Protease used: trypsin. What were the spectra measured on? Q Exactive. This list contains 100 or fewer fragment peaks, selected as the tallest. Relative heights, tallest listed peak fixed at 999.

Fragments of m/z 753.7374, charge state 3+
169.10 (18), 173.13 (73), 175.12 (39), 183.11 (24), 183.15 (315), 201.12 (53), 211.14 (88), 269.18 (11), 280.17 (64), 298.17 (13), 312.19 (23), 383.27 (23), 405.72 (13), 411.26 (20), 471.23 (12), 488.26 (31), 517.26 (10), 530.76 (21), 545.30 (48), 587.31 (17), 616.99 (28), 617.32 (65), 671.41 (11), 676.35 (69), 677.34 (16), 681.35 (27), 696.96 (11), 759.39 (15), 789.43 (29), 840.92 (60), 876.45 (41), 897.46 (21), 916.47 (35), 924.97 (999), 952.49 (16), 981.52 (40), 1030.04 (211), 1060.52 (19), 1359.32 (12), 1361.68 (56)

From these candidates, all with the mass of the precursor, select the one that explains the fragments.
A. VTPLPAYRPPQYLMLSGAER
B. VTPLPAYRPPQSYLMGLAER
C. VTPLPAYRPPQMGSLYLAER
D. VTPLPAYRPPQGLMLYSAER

Chosen: B (VTPLPAYRPPQSYLMGLAER).

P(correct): 0.99
Fragment assignments:
924.97: y16^2
183.15: int(PL-CO)
1030.04: y18^2
211.14: int(PL)
173.13: a2
676.35: y6
280.17: b3-H2O
840.92: y14^2
1361.68: y12
201.12: b2
545.30: y5
876.45: y15^2
981.52: y17^2
175.12: y1
916.47: y16-NH3^2
488.26: int(PAYR)
789.43: y7
681.35: y12^2
183.11: b2-H2O
383.27: a4
312.19: int(TPL)
411.26: b4
169.10: int(PA)
952.49: y8
759.39: y13^2
298.17: b3